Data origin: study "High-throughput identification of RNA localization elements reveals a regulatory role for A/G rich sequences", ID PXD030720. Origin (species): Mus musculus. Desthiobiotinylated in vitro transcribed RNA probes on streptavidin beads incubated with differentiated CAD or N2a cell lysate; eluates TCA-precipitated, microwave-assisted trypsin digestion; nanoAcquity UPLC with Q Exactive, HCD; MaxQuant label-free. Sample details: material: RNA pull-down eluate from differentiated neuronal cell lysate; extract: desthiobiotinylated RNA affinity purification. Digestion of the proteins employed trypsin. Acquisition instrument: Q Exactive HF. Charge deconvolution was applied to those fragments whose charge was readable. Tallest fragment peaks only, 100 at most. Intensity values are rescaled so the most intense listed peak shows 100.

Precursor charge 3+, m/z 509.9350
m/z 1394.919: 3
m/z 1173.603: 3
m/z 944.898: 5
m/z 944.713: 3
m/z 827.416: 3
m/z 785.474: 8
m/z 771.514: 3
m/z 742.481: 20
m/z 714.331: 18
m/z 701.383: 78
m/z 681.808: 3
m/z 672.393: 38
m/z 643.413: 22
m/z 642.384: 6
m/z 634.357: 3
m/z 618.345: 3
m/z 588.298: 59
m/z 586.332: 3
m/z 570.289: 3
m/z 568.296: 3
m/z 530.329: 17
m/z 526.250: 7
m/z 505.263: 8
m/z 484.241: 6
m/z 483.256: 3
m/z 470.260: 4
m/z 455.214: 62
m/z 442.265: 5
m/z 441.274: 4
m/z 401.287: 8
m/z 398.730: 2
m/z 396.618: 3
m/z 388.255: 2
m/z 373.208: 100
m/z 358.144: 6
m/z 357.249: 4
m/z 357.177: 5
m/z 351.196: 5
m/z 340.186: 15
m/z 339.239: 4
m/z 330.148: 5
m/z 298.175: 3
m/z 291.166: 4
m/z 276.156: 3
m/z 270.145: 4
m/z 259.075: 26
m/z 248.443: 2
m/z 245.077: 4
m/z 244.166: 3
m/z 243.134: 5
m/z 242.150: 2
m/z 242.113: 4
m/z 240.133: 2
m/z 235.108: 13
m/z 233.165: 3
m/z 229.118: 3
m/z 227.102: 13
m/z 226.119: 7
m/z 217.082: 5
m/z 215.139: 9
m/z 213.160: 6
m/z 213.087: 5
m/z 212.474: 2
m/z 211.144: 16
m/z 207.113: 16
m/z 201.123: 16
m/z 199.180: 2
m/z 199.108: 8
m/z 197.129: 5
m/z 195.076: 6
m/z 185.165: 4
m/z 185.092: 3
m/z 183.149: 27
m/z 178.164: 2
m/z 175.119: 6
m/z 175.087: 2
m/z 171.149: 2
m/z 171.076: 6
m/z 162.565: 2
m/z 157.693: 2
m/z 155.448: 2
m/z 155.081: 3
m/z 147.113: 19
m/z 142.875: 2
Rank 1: TSAPIEDILSQPEK
Confidence: almost certain, 99%
PTMs: none; Molecular formula: C66H110N16O25; Explained intensity: 48%; Bonds covered: 8 of 13; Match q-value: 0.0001; Taxon: Mus musculus; Precursor neutral mass: 1526.783 Da; Stretches of unproven order: T1-P4, E6-D7, S10-Q11
Fragment assignments: y3 (373.208); y6 (701.383); internal PIED (455.214); y5 (588.298); y1 (147.113); b7 (714.331); internal PIE (340.186); b2-H2O (171.076); y4-NH3 (484.241); y6^2 (351.196); a5 (442.265); b4 (357.177); b5 (470.260); b3-H2O (242.113); y4-H2O (483.256); y2 (276.156); internal PIEDI (568.296); b8 (827.416); y5-H2O (570.289); y7-H2O^2 (398.730)